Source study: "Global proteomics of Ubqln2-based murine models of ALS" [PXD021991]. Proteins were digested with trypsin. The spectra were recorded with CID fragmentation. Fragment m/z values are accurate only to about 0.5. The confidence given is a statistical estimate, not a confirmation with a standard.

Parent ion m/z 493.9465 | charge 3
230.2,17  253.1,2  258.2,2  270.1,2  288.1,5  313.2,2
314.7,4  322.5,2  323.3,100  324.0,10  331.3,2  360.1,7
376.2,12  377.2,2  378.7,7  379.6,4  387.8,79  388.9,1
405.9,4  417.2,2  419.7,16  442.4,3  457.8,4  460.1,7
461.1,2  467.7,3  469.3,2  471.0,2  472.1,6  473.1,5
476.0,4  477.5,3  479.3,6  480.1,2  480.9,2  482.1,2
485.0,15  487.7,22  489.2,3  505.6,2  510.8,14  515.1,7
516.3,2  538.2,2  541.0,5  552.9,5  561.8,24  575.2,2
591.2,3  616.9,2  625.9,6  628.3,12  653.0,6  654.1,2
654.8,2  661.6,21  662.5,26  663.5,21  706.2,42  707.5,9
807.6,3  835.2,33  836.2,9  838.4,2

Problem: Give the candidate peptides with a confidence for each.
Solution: [TMT6plex]-TEMDEIRK[TMT6plex]
Est. probability: 0.95
Runners-up: none in contention

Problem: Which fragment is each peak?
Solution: 323.3 -> y3^2 | 376.2 -> y1 | 377.2 -> y1 13C | 387.8 -> y4^2 | 460.1 -> b2 | 461.1 -> b2 13C | 510.8 -> y6^2 | 552.9 -> b7^2 | 591.2 -> b3 | 628.3 -> y3-NH3 | 706.2 -> b4 | 835.2 -> b5 | 836.2 -> b5 13C